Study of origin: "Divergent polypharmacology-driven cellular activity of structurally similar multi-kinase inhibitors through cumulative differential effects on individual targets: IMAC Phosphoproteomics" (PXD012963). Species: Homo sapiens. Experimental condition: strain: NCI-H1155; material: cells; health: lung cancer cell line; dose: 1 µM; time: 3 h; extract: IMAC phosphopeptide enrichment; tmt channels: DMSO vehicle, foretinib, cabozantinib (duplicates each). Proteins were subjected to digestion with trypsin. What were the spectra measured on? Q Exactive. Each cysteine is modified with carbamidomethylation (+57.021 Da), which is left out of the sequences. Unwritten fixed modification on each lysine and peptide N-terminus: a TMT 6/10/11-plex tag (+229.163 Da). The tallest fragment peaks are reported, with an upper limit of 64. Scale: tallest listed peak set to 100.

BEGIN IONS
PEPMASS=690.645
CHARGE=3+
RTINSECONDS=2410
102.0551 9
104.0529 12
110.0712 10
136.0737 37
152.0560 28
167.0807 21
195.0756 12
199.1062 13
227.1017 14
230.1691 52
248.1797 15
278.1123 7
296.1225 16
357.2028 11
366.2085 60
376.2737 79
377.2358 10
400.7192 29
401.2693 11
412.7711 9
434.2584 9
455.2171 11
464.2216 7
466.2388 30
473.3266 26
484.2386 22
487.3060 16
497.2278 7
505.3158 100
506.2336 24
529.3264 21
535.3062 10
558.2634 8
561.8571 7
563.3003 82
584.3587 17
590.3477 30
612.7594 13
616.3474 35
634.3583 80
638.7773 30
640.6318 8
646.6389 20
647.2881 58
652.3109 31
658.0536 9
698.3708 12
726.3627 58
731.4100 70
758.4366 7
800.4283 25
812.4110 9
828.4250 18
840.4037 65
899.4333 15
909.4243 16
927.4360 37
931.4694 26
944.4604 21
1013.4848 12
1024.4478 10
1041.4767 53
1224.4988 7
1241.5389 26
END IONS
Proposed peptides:
* FGEYNSNMS[Phospho]PEEK 99%
Calculated monoisotopic mass: 2068.9219 Da | Matched intensity: 68% | Protein: Nucleolar protein 14 (NOP14, P78316) | Order not fixed by the main ion series: M8-S9
Fragment matches:
  376.2737 y1
  505.3158 y2
  634.3583 y3
  731.4100 y4
  366.2085 y4(2+)
  377.2358 b1
  434.2584 b2
  563.3003 b3
  726.3627 b4
  840.4037 b5
  927.4360 b6
  1041.4767 b7
  487.3060 y2-H2O
  616.3474 y3-H2O
  357.2028 y4-H2O(2+)
  800.4283 y5-H3PO4
  400.7192 y5-H3PO4(2+)
  931.4694 y6-H3PO4
  466.2388 y6-H3PO4(2+)
  909.4243 b6-H2O
  1024.4478 b7-NH3
  1241.5389 b9-H3PO4
  535.3062 a3
  698.3708 a4
  812.4110 a5
  1013.4848 a7
  199.1062 int(PE-CO)
  227.1017 int(PE)
  278.1123 int(YN)
  102.0551 immonium E
  104.0529 immonium M
  136.0737 immonium Y
  230.1691 whole tag